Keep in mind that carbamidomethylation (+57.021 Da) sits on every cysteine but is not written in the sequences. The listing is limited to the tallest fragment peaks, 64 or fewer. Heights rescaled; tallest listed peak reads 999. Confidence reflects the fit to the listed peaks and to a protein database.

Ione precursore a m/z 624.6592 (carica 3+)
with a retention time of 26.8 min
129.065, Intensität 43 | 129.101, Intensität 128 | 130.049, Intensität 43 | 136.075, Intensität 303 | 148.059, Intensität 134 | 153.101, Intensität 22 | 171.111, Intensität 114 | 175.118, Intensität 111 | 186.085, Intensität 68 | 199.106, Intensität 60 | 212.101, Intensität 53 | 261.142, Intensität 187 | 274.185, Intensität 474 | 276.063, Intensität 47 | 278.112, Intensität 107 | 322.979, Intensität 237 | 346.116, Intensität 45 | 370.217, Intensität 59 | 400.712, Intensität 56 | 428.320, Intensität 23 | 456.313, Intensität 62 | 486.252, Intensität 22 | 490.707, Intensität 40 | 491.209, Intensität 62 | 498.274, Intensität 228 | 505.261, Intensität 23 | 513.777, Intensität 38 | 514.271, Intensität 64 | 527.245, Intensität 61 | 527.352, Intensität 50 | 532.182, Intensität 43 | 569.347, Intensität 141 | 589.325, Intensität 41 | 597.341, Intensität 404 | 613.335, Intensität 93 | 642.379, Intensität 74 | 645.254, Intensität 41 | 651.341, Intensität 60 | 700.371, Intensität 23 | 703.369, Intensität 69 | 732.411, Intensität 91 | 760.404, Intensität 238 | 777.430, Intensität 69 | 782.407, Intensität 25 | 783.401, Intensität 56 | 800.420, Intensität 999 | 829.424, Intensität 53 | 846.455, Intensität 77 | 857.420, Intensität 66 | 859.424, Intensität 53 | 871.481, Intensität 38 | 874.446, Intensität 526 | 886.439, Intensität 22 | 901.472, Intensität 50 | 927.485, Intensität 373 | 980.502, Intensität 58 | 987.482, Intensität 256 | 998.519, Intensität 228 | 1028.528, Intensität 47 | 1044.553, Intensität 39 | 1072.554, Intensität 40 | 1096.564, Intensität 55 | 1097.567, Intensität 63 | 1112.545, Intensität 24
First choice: RNVQVYNPTPNSLDVR (almost certain)
Molecular formula: C80H130N26O26; Intensity explained: 64%; Protein: Collagen alpha-1(XII) chain (COL12A1, Q99715); Residues: 1938-1953; Organism: Homo sapiens; Neutral mass: 1870.956 Da; Termini: one end was not made by the enzyme
Peak annotations:
  175.118 y1
  274.185 y2
  589.325 y5
  703.369 y6
  800.420 y7
  400.712 y7(2+)
  901.472 y8
  998.519 y9
  370.217 b3
  498.274 b4
  597.341 b5
  760.404 b6
  874.446 b7
  486.252 b8(2+)
  1072.554 b9
  782.407 y7-H2O
  783.401 y7-NH3
  980.502 y9-H2O
  857.420 b7-NH3
  569.347 a5
  732.411 a6
  846.455 a7
  1044.553 a9
  171.111 int. PT-CO
  199.106 int. PT
  212.101 int. NP
  278.112 int. YN
  527.245 int. PNSLD
  136.075 Imm-Y

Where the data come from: Biological source: Homo sapiens. The sample: material: urine; time: within 72 hours of birth; extract: MStern Blotting tryptic digest. For digestion, trypsin was used. Precursors were fragmented using HCD; instrument: Q Exactive.